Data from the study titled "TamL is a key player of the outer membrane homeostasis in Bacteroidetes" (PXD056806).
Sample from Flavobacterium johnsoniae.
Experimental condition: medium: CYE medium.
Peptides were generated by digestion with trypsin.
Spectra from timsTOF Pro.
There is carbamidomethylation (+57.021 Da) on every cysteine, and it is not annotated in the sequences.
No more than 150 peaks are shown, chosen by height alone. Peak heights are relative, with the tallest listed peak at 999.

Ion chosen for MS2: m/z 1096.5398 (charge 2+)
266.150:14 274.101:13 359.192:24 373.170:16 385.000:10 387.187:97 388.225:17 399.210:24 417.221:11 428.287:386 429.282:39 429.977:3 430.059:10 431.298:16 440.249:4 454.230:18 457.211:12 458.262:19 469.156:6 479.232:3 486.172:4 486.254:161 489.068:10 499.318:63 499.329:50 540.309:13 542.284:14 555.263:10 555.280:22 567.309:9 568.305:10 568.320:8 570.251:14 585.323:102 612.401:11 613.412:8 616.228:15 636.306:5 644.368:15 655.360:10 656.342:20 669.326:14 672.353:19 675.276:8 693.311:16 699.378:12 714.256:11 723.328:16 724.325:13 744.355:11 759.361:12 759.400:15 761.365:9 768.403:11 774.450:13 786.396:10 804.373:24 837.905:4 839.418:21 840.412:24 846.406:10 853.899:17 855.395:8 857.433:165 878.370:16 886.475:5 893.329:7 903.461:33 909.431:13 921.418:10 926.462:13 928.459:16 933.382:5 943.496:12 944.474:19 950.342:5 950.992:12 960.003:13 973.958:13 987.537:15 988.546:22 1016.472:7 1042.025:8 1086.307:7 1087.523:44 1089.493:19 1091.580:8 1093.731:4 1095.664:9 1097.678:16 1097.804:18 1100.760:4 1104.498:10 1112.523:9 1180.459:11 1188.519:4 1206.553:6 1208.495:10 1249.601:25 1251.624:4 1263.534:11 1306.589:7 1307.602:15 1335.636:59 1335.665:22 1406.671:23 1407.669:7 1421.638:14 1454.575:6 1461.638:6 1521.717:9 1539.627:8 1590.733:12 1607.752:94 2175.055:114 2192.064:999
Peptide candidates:
1. ASDLVVSNASCTTNCLAPLAK 0.99
Formula: C90H154N26O33S2
Calculated mass: 2191.0613 Da
Backbone bonds with an ion: 14 of 20
Order not shown by the fragments: A1-D3, N14-C15, P18-K21
Ions assigned: 274.101 = b3 | 359.192 = a4 | 387.187 = b4 | 428.287 = y4 | 458.262 = a5 | 486.254 = b5 | 499.329 = y5 | 567.309 = b6-H2O | 585.323 = b6 | 612.401 = y6 | 672.353 = b7 | 768.403 = b8-H2O | 786.396 = b8 | 804.373 = y15^2+ | 839.418 = b9-H2O | 840.412 = b9-NH3 | 853.899 = y16^2+ | 857.433 = b9 | 886.475 = y8 | 903.461 = y17^2+ | 926.462 = b10-H2O | 944.474 = b10 | 950.992 = y18-H2O^2+ | 960.003 = y18^2+ | 987.537 = y9 | 1087.523 = precursor-H2O^2+ | 1104.498 = b11 | 1188.519 = b12-NH3 | 1306.589 = b13 | 1335.636 = y12 | 1406.671 = y13 | 1407.669 = y13 M+1 | 1590.733 = y15-NH3 | 1607.752 = y15 | 2192.064 = precursor